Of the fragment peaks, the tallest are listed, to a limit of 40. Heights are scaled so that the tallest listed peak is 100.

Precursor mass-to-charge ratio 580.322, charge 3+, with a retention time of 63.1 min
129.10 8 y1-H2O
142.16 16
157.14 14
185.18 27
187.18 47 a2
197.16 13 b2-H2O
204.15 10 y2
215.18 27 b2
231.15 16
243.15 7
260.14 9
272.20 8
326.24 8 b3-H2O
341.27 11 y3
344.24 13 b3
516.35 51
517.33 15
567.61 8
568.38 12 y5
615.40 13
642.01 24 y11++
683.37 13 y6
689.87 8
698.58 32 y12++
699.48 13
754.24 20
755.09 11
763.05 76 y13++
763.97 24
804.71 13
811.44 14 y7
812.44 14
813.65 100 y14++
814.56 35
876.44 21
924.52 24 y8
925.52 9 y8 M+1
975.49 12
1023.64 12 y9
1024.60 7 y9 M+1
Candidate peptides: {"ITELMQVLKDLNHGK": "99%"}
Modified residues: none | Chemical formula: C76H131N21O23S | Calculated mass: 1737.9447 Da | Source protein: ATP-binding cassette sub-family D member 3 (ABCD3, P28288) | Residues: 391-405 | Organism: Homo sapiens | Order not shown by the fragments: M5-Q6, L11-N12, G14-K15

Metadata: Material from Homo sapiens was analysed. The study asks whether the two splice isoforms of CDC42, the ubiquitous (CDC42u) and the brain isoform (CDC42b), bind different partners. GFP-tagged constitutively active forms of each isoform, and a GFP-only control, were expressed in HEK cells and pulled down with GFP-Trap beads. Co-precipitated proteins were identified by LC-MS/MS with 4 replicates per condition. Experimental condition: strain: HEK; material: cell lysate; extract: GFP-Trap immunoprecipitation, on-bead trypsin/LysC digest; time: 2 days after transfection. The digestion used trypsin. Spectra from Orbitrap Fusion, fragmentation method HCD. Low-resolution MS/MS; allow 0.5 m/z on fragment masses.